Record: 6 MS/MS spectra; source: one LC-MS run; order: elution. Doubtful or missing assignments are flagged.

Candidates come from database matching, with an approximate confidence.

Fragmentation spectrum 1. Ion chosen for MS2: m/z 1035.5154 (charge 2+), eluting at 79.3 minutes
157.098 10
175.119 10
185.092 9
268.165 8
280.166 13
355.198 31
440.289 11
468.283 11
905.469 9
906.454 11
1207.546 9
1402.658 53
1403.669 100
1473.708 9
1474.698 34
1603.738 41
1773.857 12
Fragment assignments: 175.119 -> y1 +R, 1402.658 -> y14, 1473.708 -> y15 +A, 185.092 -> b2 +SP, 355.198 -> b4 +LG, 468.283 -> b5 +I, 280.166 -> b3-H2O, 157.098 -> a2, 440.289 -> a5, 268.165 -> int(PLG)
Ranked matches:
#1 SPLGIEAPVGEDGVMLSGGER, 65%
#2 SPLGLEAPVGEDGVMLSGGER, 25%
The sequence fits with Ile and with Leu.
Neutral mass: 2069.016 Da

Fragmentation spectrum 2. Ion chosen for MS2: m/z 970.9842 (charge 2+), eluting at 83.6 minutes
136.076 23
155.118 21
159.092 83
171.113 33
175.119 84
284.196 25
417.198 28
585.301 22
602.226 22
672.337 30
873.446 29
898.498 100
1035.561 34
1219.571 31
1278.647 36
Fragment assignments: 175.119 -> y1 +R, 898.498 -> y8, 1035.561 -> y9 +H, 1278.647 -> y11 +NE, 417.198 -> b3 +VMW, 171.113 -> int(GI), 159.092 -> imm. W
Ranked matches:
#1 VMWFVNEHPDLVEGIR, 90%
Calculated monoisotopic mass: 1939.9615 Da | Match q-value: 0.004 | Neutral mass: 1939.954 Da | Order taken from the database: V1-W3, F4-V5, N6-E7, P9-I15

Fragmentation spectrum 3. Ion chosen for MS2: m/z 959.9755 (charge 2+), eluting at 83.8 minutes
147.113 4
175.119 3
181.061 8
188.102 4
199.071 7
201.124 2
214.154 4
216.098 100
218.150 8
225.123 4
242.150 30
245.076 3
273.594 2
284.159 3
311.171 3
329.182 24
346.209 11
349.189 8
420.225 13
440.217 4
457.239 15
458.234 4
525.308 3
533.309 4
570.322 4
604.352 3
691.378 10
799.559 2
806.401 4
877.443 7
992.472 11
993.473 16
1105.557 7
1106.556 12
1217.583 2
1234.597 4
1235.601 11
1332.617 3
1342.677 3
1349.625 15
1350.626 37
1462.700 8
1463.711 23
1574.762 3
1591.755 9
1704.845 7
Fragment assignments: 147.113 -> y1 +K, 218.150 -> y2 +A, 349.189 -> y3 +M, 420.225 -> y4 +A, 533.309 -> y5 +L, 604.352 -> y6 +A, 691.378 -> y7 +S, 806.401 -> y8 +D, 877.443 -> y9 +A, 992.472 -> y10 +D, 1105.557 -> y11 +I, 1234.597 -> y12 +E, 1349.625 -> y13 +D, 1462.700 -> y14 +I, 216.098 -> b2 +SQ, 329.182 -> b3 +L, 457.239 -> b4 +Q, 570.322 -> b5 +I, 201.124 -> y2-NH3, 1217.583 -> y12-NH3, 199.071 -> b2-NH3, 311.171 -> b3-H2O, 440.217 -> b4-NH3, 188.102 -> a2, 214.154 -> int(QL-CO), 242.150 -> int(QL), 245.076 -> int(DE)
Ranked matches:
#1 SQLQIDEIDADSALAMAK, 99%
Calculated monoisotopic mass: 1917.9354 Da | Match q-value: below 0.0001 | Neutral mass: 1917.936 Da | Order taken from the database: S1-Q2

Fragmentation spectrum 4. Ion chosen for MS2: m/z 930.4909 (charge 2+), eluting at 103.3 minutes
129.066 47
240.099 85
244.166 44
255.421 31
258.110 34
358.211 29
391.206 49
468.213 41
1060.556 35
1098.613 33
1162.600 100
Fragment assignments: 244.166 -> y2 +PK, 391.206 -> y3 +M[Oxidation], 1162.600 -> y10, 258.110 -> b2 +EQ, 240.099 -> b2-H2O, 468.213 -> b4-H2O
Ranked matches:
#1 EQLDVLSDEILTLM[Oxidation]PK, 90%
Calculated monoisotopic mass: 1858.9598 Da | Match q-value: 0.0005 | Neutral mass: 1858.967 Da | Order taken from the database: E1-Q2, L3-L6, S7-L13, P15-K16

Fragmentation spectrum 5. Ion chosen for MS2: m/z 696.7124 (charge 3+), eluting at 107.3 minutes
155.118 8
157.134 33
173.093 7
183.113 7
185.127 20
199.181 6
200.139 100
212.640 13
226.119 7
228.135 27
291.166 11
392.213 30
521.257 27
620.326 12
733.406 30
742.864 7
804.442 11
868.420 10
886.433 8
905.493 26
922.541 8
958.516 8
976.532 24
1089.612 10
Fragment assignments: 291.166 -> y3 +GSK, 392.213 -> y4 +T, 521.257 -> y5 +E, 620.326 -> y6 +V, 733.406 -> y7 +L, 804.442 -> y8 +A, 905.493 -> y9 +T, 976.532 -> y10 +A, 1089.612 -> y11 +L, 228.135 -> b2 +NI, 886.433 -> b9, 958.516 -> y10-H2O, 868.420 -> b9-H2O, 200.139 -> a2, 157.134 -> int(LA-CO), 173.093 -> int(AT), 185.127 -> int(LA)
Ranked matches:
#1 NIENGGSLTILATALVETGSK, 99%
Calculated monoisotopic mass: 2087.1110 Da | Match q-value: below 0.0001 | Neutral mass: 2087.115 Da | Order taken from the database: N1-I2, E3-T9, G19-K21

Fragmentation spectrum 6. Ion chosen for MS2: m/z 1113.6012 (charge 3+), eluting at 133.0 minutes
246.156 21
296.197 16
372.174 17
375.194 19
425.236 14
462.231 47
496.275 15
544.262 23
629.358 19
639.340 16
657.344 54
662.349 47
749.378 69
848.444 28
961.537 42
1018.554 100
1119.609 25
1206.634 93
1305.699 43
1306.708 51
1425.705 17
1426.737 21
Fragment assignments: 246.156 -> y2 +AR, 375.194 -> y3 +E, 462.231 -> y4 +S, 662.349 -> y6 +SL, 749.378 -> y7 +S, 848.444 -> y8 +V, 961.537 -> y9 +L, 1018.554 -> y10 +G, 1119.609 -> y11 +T, 1206.634 -> y12 +S, 1305.699 -> y13 +V, 544.262 -> b5, 657.344 -> b6 +L, 1425.705 -> b15, 639.340 -> b6-H2O, 296.197 -> int(PVV), 372.174 -> int(LEE), 425.236 -> int(PVVE), 496.275 -> int(PVVEA), 1306.708 -> y13 iso1
Ranked matches:
#1 TALEELPNATVGAGTPVVEALVSTGLVSSLSEAR, 90%
Calculated monoisotopic mass: 3337.7617 Da | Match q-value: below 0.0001 | Neutral mass: 3337.782 Da | Order taken from the database: T1-E5, P7-T15, P16-L21, S29-L30, A33-R34

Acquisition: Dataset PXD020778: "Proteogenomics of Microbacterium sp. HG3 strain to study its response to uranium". Sampled organism(s): Microbacterium sp. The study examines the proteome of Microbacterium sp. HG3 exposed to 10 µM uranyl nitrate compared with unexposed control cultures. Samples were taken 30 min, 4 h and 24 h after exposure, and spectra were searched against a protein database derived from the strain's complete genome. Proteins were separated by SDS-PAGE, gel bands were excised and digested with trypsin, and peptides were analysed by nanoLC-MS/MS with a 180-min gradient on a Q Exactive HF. Sample conditions: strain: HG3. Digestion enzyme: trypsin. The mass spectrometer was Q Exactive HF.